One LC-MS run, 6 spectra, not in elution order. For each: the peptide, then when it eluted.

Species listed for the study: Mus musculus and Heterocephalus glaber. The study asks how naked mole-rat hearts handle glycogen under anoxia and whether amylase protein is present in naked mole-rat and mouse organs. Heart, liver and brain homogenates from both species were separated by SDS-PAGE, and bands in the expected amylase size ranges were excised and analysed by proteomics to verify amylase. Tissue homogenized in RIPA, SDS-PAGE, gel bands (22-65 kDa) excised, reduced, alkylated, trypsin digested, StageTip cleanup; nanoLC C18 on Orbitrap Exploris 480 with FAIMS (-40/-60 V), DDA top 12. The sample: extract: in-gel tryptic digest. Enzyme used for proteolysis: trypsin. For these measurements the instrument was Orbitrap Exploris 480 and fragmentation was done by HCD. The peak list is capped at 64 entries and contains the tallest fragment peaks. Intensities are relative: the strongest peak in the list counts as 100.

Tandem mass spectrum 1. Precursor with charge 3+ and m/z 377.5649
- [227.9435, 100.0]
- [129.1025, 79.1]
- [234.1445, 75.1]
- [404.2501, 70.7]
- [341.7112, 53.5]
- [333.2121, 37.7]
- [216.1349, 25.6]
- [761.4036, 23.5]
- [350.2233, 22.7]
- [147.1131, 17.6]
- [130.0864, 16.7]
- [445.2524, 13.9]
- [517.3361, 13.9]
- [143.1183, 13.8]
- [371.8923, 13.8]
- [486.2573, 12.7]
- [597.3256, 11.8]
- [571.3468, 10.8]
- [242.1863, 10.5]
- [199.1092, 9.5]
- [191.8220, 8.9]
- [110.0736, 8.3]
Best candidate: KLKDELAVSK 0.99
Interpreted peaks: y1-18 = 129.1025, y1-17 = 130.0864, y1 = 147.1131, y2-18 = 216.1349, y2 = 234.1445, b2 = 242.1863, y3 = 333.2121, parent-17(3+) = 371.8923, y4 = 404.2501, y8(2+) = 445.2524, LKDE internal = 486.2573, y5 = 517.3361, b5-17 = 597.3256, y7 = 761.4036
Retention time: 19.4 min

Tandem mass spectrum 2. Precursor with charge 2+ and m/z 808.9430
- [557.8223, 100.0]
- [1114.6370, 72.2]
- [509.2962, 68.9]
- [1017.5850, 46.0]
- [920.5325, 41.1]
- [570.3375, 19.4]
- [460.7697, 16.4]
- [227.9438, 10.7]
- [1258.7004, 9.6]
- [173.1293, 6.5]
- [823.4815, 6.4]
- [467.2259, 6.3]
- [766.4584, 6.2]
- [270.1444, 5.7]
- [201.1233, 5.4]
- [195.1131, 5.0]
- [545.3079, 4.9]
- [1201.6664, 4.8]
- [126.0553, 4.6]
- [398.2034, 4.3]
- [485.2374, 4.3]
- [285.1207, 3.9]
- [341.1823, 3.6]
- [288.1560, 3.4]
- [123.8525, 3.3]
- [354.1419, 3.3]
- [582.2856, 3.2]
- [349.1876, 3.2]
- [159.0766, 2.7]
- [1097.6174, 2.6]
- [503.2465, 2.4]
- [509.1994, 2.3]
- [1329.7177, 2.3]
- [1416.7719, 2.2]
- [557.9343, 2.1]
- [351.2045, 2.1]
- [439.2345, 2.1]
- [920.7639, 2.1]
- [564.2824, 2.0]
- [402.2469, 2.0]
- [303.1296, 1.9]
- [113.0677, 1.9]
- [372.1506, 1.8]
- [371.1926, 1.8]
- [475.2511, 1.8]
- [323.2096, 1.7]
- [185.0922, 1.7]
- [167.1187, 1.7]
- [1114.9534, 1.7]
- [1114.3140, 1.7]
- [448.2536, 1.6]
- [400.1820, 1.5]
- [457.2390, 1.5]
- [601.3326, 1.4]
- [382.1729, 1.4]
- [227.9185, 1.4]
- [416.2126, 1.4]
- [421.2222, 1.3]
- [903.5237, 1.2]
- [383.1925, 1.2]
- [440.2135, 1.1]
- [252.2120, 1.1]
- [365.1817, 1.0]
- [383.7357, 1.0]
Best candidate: SLSAGSPPPGPVPAGGLR 0.99
Interpreted peaks: SA internal = 159.0766, PP-28 internal = 167.1187, a2 = 173.1293, SP internal = 185.0922, PP internal = 195.1131, b2 = 201.1233, b3-18 = 270.1444, b3 = 288.1560, SAGS internal = 303.1296, b4-18 = 341.1823, PPPG internal = 349.1876, PGPV internal = 351.2045, b5-18 = 398.2034, y4 = 402.2469, b5 = 416.2126, PPGPV internal = 448.2536, y10(2+) = 460.7697, a6 = 475.2511, b6-18 = 485.2374, b6 = 503.2465, y11(2+) = 509.2962, PPPGPV internal = 545.3079, y12(2+) = 557.8223, y6 = 570.3375, b7-18 = 582.2856, y13(2+) = 601.3326, y8 = 766.4584, y9 = 823.4815, y10 = 920.5325, y11 = 1017.5850, y12-17 = 1097.6174, y12 = 1114.6370, y13 = 1201.6664, y14 = 1258.7004, y15 = 1329.7177, y16 = 1416.7719
Retention time: 36.8 min

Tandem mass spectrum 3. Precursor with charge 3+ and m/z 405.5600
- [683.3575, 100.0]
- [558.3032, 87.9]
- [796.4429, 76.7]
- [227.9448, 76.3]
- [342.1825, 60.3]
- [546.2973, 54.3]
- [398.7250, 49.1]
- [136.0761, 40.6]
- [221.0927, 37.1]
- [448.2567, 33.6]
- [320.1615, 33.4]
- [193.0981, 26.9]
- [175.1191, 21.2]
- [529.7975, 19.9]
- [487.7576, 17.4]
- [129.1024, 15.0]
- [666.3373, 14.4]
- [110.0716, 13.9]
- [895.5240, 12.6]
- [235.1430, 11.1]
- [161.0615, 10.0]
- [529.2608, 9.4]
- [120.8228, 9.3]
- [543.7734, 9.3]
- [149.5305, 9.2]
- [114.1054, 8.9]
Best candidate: VGYVLHENKR 0.99
Interpreted peaks: imm(H) = 110.0716, a2 = 129.1024, imm(Y) = 136.0761, y1 = 175.1191, GY-28 internal = 193.0981, GY internal = 221.0927, b3 = 320.1615, y5(2+) = 342.1825, y6(2+) = 398.7250, y7(2+) = 448.2567, y8(2+) = 529.7975, y4 = 546.2973, y9(2+) = 558.3032, y5-17 = 666.3373, y5 = 683.3575, y6 = 796.4429, y7 = 895.5240
Retention time: 16.7 min

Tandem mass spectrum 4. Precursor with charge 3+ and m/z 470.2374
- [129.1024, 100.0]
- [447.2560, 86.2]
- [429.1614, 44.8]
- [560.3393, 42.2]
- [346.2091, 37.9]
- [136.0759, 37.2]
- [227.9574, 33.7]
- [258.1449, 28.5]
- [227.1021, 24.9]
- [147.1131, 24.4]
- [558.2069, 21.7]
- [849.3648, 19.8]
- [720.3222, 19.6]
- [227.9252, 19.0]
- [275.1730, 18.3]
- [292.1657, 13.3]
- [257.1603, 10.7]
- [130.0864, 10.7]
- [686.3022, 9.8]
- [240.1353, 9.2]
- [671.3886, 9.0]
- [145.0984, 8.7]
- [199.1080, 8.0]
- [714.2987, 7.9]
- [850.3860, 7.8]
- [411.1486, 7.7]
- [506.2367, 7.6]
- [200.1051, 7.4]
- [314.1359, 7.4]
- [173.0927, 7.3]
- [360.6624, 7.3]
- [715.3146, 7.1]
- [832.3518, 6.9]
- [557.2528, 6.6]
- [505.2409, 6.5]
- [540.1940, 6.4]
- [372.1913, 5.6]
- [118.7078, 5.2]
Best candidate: YKPESDELTAQK 0.99
Interpreted peaks: y1-18 = 129.1024, y1-17 = 130.0864, imm(Y) = 136.0759, TA-28 internal = 145.0984, y1 = 147.1131, TA internal = 173.0927, PE-28 internal = 199.1080, AQ internal = 200.1051, PE internal = 227.1021, y2-18 = 257.1603, y2-17 = 258.1449, y2 = 275.1730, b2 = 292.1657, PES internal = 314.1359, y3 = 346.2091, b6(2+) = 360.6624, b3-17 = 372.1913, PESD internal = 429.1614, y4 = 447.2560, PESDE internal = 558.2069, y5 = 560.3393, b6 = 720.3222, b7 = 849.3648
Retention time: 19.0 min

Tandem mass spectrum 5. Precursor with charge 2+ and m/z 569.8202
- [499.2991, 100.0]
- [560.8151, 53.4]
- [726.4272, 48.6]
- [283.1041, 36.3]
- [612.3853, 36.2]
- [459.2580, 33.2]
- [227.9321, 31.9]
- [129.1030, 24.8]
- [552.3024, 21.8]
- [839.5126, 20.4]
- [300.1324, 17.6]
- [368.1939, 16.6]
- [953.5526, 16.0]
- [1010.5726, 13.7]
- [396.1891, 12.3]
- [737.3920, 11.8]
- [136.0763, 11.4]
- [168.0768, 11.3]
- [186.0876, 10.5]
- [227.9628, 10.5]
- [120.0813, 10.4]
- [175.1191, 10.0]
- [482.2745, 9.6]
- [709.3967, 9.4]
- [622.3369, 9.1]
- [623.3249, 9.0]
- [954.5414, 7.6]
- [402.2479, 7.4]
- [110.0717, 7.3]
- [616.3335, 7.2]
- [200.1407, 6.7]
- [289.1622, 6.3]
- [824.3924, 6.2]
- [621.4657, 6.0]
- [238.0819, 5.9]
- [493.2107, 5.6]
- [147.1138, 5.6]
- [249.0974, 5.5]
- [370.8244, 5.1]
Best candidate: QGNLNLPLNR 0.99
Interpreted peaks: b2-18 = 168.0768, y1 = 175.1191, b2 = 186.0876, b3-17 = 283.1041, y2 = 289.1622, b3 = 300.1324, b4-17 = 396.1891, y3 = 402.2479, y4-17 = 482.2745, y4 = 499.2991, parent-18(2+) = 560.8151, y5 = 612.3853, b6-18 = 622.3369, y6-17 = 709.3967, y6 = 726.4272, b7 = 737.3920, y7 = 839.5126, y8 = 953.5526, y9 = 1010.5726
Retention time: 36.1 min

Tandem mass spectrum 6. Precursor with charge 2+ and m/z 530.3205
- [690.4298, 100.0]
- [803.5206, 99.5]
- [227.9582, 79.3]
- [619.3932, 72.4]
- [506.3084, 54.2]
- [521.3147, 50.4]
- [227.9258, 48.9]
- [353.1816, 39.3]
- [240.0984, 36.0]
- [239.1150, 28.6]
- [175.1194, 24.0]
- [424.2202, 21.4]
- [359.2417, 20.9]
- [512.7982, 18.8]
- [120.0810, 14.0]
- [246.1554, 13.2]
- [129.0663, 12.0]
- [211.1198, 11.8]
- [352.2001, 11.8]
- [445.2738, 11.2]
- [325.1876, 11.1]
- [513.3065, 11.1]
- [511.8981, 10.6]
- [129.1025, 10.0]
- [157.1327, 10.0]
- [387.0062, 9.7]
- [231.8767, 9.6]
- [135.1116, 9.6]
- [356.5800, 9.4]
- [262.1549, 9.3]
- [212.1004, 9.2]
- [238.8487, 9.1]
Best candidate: QQLALFLAR 0.99
Interpreted peaks: imm(F) = 120.0810, y1 = 175.1194, b2-18 = 239.1150, b2-17 = 240.0984, y2 = 246.1554, b3-18 = 352.2001, b3-17 = 353.1816, y3 = 359.2417, b4-17 = 424.2202, y4 = 506.3084, parent-18(2+) = 521.3147, y5 = 619.3932, y6 = 690.4298, y7 = 803.5206
Retention time: 45.2 min